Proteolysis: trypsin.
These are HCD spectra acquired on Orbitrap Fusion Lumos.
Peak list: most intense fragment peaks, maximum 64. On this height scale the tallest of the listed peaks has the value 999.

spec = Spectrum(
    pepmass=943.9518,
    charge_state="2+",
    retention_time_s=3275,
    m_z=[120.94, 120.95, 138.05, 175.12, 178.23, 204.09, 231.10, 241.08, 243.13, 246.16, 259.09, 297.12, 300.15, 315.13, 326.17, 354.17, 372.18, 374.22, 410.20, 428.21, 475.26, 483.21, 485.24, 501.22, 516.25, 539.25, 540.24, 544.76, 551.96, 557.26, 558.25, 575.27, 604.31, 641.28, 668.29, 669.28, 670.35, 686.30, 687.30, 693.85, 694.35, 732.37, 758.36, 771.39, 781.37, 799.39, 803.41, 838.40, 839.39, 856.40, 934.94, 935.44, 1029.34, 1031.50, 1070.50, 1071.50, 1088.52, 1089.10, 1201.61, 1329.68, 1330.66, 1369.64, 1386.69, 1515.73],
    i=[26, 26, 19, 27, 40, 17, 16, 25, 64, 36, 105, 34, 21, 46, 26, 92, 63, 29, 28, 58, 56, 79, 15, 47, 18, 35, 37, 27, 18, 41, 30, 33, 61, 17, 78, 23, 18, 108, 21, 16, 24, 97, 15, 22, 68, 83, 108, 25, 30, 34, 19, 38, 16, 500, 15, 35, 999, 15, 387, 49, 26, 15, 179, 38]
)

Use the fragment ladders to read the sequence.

Precursor: m/z 943.9518; charge: 2+; neutral mass: 1885.889 Da.

Series: y; read from: C-terminus; start: water plus a proton (19.018):
y1 175.12: +156.10 = R
y2 246.16: +71.04 = A
y3 374.22: +128.06 = Q
y4 475.26: +101.04 = T
y5 604.31: +129.05 = E
y6 732.37: +128.06 = Q
y7 803.41: +71.04 = A
y9 1031.50: +228.09 = a gap that could be M + P, or N + N
y10 1088.52: +57.02 = G
y11 1201.61: +113.09 = L/I
y12 1329.68: +128.07 = Q
y13 1386.69: +57.01 = G
y14 1515.73: +129.04 = E
How far from the last y ion to MH+? 371.17 = a gap, not read here

b series, read from the N-terminus, starting from a proton (1.007):
b2 259.09: +258.08 = maybe E + E
b3 372.18: +113.09 = L/I
b4 501.22: +129.04 = E
b5 558.25: +57.03 = G
b6 686.30: +128.05 = Q
b7 799.39: +113.09 = L/I
b8 856.40: +57.01 = G

Reading, N- to C-terminus: [258.08]LEGQLG[228.09]AQETQAR (unresolved stretches are given as masses). Leu and Ile weigh the same, so both are written L.

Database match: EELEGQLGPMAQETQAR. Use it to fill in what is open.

258.08 Da is EE, whose residues add up to 258.085.
228.09 Da is PM, whose residues add up to 228.093.
Its calculated mass is 1885.884 Da, and the precursor gives 1885.889.

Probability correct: 0.99
What each peak is:
  175.12 y1
  231.10 a2
  241.08 b2-H2O
  243.13 internal EL
  246.16 y2
  259.09 b2
  297.12 internal EGQ-H2O
  315.13 internal EGQ
  354.17 b3-H2O
  372.18 b3
  374.22 y3
  428.21 internal LEGQ
  475.26 y4
  483.21 b4-H2O
  501.22 b4
  516.25 y9(2+)
  540.24 b5-H2O
  544.76 y10(2+)
  558.25 b5
  604.31 y5
  668.29 b6-H2O
  669.28 b6-NH3
  686.30 b6
  693.85 y13(2+)
  694.35 y13(2+) 13C
  732.37 y6
  758.36 y14(2+)
  771.39 a7
  781.37 b7-H2O
  799.39 b7
  803.41 y7
  838.40 b8-H2O
  839.39 b8-NH3
  856.40 b8
  934.94 parent-H2O(2+)
  935.44 parent-NH3(2+)
  1031.50 y9
  1070.50 y10-H2O
  1071.50 y10-NH3
  1088.52 y10
  1201.61 y11
  1329.68 y12
  1386.69 y13
  1515.73 y14